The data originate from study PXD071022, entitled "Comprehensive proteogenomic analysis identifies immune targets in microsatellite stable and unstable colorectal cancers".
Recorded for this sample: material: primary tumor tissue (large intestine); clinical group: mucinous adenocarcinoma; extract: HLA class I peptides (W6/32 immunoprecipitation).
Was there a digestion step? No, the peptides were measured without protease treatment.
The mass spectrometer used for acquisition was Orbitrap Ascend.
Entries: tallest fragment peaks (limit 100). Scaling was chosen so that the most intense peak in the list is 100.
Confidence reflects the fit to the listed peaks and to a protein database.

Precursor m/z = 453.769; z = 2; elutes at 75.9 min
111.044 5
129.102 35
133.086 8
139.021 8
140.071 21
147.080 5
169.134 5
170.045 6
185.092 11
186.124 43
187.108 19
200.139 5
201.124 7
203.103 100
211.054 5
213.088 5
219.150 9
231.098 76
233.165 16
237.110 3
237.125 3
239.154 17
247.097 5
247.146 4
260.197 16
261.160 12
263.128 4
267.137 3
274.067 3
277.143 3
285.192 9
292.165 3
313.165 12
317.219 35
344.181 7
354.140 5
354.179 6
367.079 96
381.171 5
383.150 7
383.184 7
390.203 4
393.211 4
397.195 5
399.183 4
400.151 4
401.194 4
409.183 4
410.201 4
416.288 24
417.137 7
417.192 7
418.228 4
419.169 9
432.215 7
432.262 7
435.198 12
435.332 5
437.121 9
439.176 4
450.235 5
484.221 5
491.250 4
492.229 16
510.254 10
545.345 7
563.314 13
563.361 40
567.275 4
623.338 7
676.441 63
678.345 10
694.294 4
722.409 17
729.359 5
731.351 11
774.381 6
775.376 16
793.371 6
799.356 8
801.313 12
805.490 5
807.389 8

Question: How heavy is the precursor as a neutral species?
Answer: (m/z − 1.00728) × 2 = 905.523 Da.

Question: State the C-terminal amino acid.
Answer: Leucine or isoleucine, i.e. L/I.

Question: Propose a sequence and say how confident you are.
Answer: TEIFVGKI, firm

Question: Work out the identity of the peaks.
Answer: 203.103 a2; 213.088 b2-H2O; 231.098 b2; 260.197 y2; 285.192 internal-VGK; 317.219 y3; 344.181 b3; 390.203 internal-EIF; 416.288 y4; 432.262 internal-FVGK; 491.250 b4; 563.361 y5; 676.441 y6; 805.490 y7

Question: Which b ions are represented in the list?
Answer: b2, b3 and b4.

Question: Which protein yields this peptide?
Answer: Heterogeneous nuclear ribonucleoprotein Q (SYNCRIP, O60506), residues 162 to 169.